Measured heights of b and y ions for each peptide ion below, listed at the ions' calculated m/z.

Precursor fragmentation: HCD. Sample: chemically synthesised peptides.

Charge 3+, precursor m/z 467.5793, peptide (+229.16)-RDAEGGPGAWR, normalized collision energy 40
175.119	97	y1
193.639	18	b1++
251.153	79	b2++
286.671	10	b3++
293.658	64	y5++
322.169	5	y6++
351.193	27	b4++
361.198	18	y2
379.703	13	b5++
386.271	4	b1
408.214	35	b6++
432.235	16	y3
456.740	19	b7++
485.251	100	b8++
489.257	83	y4
501.298	5	b2
520.770	34	b9++
572.335	2	b3
586.310	32	y5
613.809	5	b10++
643.331	12	y6
700.353	30	y7
758.399	2	b5
815.421	10	b6
829.395	4	y8
900.432	7	y9
969.495	4	b8
1015.459	2	y10
1040.532	4	b9

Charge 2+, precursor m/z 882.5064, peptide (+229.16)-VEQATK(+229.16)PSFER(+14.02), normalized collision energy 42
189.135	100	y1
318.177	6	y2
329.239	58	b1
458.281	67	b2
465.246	6	y3
558.345	31	b6++
586.340	42	b3
649.330	37	y5
657.377	29	b4
758.425	24	b5
788.443	12	b10++
1107.636	10	y7
1306.732	16	y9
1435.774	18	y10

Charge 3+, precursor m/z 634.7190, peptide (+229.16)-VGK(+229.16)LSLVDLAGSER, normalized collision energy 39
175.119	35	y1
304.162	2	y2
329.239	12	b1
372.263	11	b3++
386.260	3	b2
391.194	1	y3
428.805	10	b4++
448.215	5	y4
472.321	28	b5++
519.252	8	y5
528.863	24	b6++
578.397	14	b7++
632.336	53	y6
635.910	100	b8++
692.452	15	b9++
727.971	10	b10++
747.363	10	y7
756.482	8	b11++
758.948	1	y12++
787.459	14	y13++
799.998	3	b12++
846.432	6	y8
864.519	7	b13++
959.516	3	y9
1046.548	5	y10
1159.632	2	y11

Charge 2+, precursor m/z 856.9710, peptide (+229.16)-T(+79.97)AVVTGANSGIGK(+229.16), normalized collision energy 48
376.276	51	y1
411.184	37	b1
433.297	100	y2
482.221	11	b2
546.381	16	y3
581.290	10	b3
603.403	19	y4
690.435	19	y5
804.478	7	y6
875.515	2	y7
932.536	5	y8
1033.584	4	y9

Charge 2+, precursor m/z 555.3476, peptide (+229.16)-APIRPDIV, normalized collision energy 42
118.086	3	y1
231.170	11	y2
301.207	66	b1
334.226	25	b4++
382.753	2	b5++
398.260	10	b2
440.266	100	b6++
443.250	7	y4
496.808	2	b7++
511.344	19	b3
599.351	2	y5
712.435	1	y6
809.488	14	y7

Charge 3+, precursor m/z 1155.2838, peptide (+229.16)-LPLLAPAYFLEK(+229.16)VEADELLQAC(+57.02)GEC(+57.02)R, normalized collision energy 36
175.119	6	y1
335.150	14	y2
343.254	100	b1
440.307	6	b2
521.214	5	y4
553.391	19	b3
666.475	28	b4
681.244	6	y5
737.512	29	b5
752.281	9	y6
880.340	8	y7
905.602	3	b7
908.063	7	b12++
957.597	4	b13++
993.424	7	y8
1003.995	9	y15++
1022.118	5	b14++
1057.637	2	b15++
1068.517	2	y16++
1106.508	7	y9
1115.150	6	b16++
1125.059	3	y17++
1179.672	4	b17++
1198.593	3	y18++
1215.734	2	b9
1235.551	18	y10
1236.214	3	b18++
1280.125	3	y19++
1292.756	2	b19++
1315.643	2	y20++
1328.818	1	b10
1350.578	5	y11
1356.785	2	b20++
1364.170	23	y21++
1399.688	10	y22++
1421.615	8	y12
1456.230	4	y23++
1457.861	1	b11
1512.772	1	y24++
1550.657	8	y13
1561.299	20	y25++
1649.726	5	y14

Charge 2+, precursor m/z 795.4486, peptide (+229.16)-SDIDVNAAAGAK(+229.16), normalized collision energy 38
317.202	12	b1
376.276	38	y1
432.229	84	b2
447.313	14	y2
504.334	37	y3
545.313	14	b3
575.371	33	y4
646.409	24	y5
660.340	100	b4
717.446	15	y6
759.409	20	b5
831.489	18	y7
873.452	28	b6
930.557	16	y8
944.489	18	b7
1015.526	16	b8
1045.584	7	y9
1086.563	9	b9
1143.584	6	b10
1158.668	6	y10
1214.621	3	b11
1273.695	2	y11

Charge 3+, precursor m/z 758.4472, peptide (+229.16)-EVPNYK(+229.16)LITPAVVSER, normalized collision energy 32
175.119	70	y1
304.162	5	y2
359.213	92	b1
379.214	3	y7++
391.194	8	y3
429.738	2	y8++
458.281	100	b2
490.262	8	y4
555.334	2	b3
589.330	4	y5
595.353	78	b6++
651.895	79	b7++
660.367	4	y6
669.377	10	b4
708.437	84	b8++
721.451	16	y11++
757.420	62	y7
802.982	12	y12++
807.487	1	b10++
832.440	7	b5
843.006	28	b11++
858.468	41	y8
860.004	3	y13++
892.540	20	b12++
908.530	87	y14++
942.074	13	b13++
958.064	24	y15++
971.552	25	y9
985.590	6	b14++
1050.111	15	b15++
1084.636	20	y10

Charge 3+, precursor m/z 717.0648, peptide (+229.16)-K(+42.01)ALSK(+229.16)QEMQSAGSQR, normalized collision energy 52
175.119	72	y1
200.642	2	b1++
303.178	10	y2
336.218	2	b4++
390.210	5	y3
400.276	100	b1
447.231	10	y4
471.313	57	b2
514.847	9	b5++
518.268	9	y5
578.876	7	b6++
584.397	22	b3
605.300	8	y6
643.398	13	b7++
671.429	11	b4
708.918	2	b8++
733.359	3	y7
772.947	1	b9++
864.399	8	y8
993.442	2	y9
1121.500	2	y10

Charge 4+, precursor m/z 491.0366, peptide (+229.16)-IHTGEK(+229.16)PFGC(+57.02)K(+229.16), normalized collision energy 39
240.660	38	b2++
268.657	5	y2++
291.184	21	b3++
319.695	24	b4++
343.254	78	b1
375.566	39	b6+++
376.276	50	y1
384.216	34	b5++
407.917	7	b7+++
419.228	17	y5++
475.947	1	b9+++
480.313	52	b2
536.306	31	y2
562.845	50	b6++
581.361	3	b3
593.328	100	y3
597.857	21	y6++
638.382	4	b4
662.378	8	y7++
690.889	20	y8++
713.416	2	b9++
740.396	45	y4
741.413	21	y9++
767.425	10	b5
837.449	40	y5

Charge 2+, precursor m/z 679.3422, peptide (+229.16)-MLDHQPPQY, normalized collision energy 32
182.081	1	y1
310.140	4	y2
361.211	6	b1
363.694	4	b4++
407.193	26	y3
427.723	24	b5++
474.295	6	b2
476.250	6	b6++
504.245	100	y4
588.805	4	b8++
589.322	50	b3
726.381	43	b4
854.439	61	b5
951.492	2	b6